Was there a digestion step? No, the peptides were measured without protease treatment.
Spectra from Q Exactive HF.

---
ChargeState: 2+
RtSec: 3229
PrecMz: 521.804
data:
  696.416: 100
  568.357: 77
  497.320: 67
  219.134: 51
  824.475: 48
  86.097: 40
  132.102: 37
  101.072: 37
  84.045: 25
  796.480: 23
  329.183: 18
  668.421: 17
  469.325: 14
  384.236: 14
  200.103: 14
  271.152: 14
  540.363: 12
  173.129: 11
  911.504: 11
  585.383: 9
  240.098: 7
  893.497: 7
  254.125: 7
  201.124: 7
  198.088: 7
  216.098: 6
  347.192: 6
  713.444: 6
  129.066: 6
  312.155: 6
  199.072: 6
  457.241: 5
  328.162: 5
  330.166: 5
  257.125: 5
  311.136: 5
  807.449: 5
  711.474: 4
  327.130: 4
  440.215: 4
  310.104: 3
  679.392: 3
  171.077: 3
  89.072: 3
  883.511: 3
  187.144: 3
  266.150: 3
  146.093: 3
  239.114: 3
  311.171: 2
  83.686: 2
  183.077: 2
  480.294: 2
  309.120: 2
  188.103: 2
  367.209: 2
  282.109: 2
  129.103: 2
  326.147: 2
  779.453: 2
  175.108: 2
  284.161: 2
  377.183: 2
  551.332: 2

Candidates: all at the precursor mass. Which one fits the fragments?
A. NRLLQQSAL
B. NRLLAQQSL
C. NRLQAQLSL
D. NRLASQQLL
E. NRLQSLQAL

B

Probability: 99%
Fragment ions:
- 84.045: Imm-Q-NH3
- 86.097: Imm-L/I
- 101.072: Imm-Q
- 132.102: y(1)+
- 188.103: int(QS-CO)
- 198.088: int(QS-H2O)
- 200.103: int(AQ)
- 201.124: y(2)-H2O+
- 216.098: int(QS)
- 219.134: y(2)+
- 254.125: b(2)-NH3+
- 257.125: int(QQ)
- 271.152: b(2)+
- 328.162: int(AQQ)
- 329.183: y(3)-H2O+
- 330.166: y(3)-NH3+
- 347.192: y(3)+
- 367.209: b(3)-NH3+
- 384.236: b(3)+
- 457.241: y(4)-H2O+
- 469.325: a(4)+
- 480.294: b(4)-NH3+
- 497.320: b(4)+
- 540.363: a(5)+
- 551.332: b(5)-NH3+
- 568.357: b(5)+
- 668.421: a(6)+
- 679.392: b(6)-NH3+
- 696.416: b(6)+
- 796.480: a(7)+
- 807.449: b(7)-NH3+
- 824.475: b(7)+
- 883.511: a(8)+
- 893.497: b(8)-H2O+
- 911.504: b(8)+